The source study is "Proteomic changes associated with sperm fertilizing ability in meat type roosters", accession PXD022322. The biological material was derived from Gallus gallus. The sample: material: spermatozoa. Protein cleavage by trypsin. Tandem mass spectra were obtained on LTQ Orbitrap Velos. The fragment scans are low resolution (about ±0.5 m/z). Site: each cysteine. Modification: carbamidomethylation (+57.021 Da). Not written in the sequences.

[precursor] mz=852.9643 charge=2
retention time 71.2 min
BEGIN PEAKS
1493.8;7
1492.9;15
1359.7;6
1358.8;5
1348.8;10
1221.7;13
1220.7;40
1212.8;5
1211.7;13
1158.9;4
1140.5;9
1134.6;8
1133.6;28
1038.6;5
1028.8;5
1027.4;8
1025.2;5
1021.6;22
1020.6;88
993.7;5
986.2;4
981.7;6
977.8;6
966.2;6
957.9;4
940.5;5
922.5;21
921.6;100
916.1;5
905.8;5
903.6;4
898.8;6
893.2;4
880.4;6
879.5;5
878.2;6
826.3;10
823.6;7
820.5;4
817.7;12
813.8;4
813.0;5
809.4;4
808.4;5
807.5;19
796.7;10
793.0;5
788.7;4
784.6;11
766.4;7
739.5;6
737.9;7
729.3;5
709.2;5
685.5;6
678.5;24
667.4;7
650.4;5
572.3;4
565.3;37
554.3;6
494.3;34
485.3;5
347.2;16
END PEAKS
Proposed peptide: IVGSQSLVNELAFTAR
Match confidence: high, 99%
Modifications: none
Elemental formula: C75H125N21O24
Calculated monoisotopic mass: 1703.9206 Da
Protein's organism: Gallus gallus
Measured neutral mass: 1703.914 Da
Peak annotations:
347.2 y3+ +TAR
494.3 y4+ +F
565.3 y5+ +A
678.5 y6+ +L
807.5 y7+ +E
921.6 y8+ +N
1020.6 y9+ +V
1133.6 y10+ +L
1220.7 y11+ +S
1348.8 y12+ +Q
1492.9 y14+ +GS
796.7 y15++ +V
485.3 b5+
572.3 b6+ +S
685.5 b7+ +L
784.6 b8+ +V
1140.5 b11+ +NEL
1211.7 b12+ +A
1358.8 b13+ +F
903.6 y8-H2O+
554.3 b6-H2O+
667.4 b7-H2O+
766.4 b8-H2O+
880.4 b9-H2O+
808.4 y7+ 13C
922.5 y8+ 13C
1021.6 y9+ 13C
1134.6 y10+ 13C
1212.8 b12+ 13C
1221.7 y11+ 13C
1493.8 y14+ 13C